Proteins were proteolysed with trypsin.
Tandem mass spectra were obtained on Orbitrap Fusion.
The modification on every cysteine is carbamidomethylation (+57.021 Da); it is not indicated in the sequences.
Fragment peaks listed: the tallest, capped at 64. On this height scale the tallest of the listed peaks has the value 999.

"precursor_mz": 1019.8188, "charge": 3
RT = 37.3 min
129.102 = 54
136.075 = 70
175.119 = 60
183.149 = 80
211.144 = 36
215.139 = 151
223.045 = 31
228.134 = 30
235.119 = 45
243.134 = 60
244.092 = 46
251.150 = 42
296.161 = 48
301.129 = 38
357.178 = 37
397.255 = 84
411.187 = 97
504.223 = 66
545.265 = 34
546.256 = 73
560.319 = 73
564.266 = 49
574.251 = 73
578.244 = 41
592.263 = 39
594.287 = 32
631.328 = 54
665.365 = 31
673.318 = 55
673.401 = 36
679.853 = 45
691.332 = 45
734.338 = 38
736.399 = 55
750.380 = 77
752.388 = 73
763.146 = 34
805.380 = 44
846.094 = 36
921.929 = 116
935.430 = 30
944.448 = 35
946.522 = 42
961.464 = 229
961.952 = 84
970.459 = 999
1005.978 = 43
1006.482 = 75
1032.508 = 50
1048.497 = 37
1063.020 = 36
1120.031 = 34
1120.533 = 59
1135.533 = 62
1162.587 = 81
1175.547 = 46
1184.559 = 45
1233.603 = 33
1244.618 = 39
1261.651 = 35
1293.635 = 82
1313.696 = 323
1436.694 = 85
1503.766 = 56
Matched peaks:
175.12 → y1 +R
750.38 → y7
961.46 → y9 +PN
1048.50 → y10 +S
1135.53 → y11 +S
1436.69 → y14 +TSL
921.93 → y18 2+
970.46 → y19 2+ +P
1005.98 → y20 2+ +A
1120.03 → y22 2+ +DL
1233.60 → y24 2+ +VQ
243.13 → b2 +EL
592.26 → b5 +ADY
691.33 → b6 +V
961.95 → b18 2+
545.27 → y5-NH3
944.45 → y9-NH3
1175.55 → y23-NH3 2+
296.16 → b3-H2O
411.19 → b4-H2O
574.25 → b5-H2O
673.32 → b6-H2O
215.14 → a2
564.27 → a5
228.13 → internal VQ
244.09 → internal QD
357.18 → internal QDL
504.22 → internal PPGHD
136.08 → imm. Y
1006.48 → y20 2+ 13C
1120.53 → y22 2+ 13C
Assignment: ELADYVQDLAPPGHDTSLSSPNSTGTTQR
Assignment confidence: probable, 90%
Other possibilities: none close
Mods: none | Molecular formula: C128H201N37O50 | Share of listed intensity explained: 61% | Bond coverage: 13 of 28 | Measured neutral mass: 3056.435 Da | Order taken from the database: E1-L2, A3-Y5, D8-L9, P12-D15, T16-L18, P21-N22, S23-Q28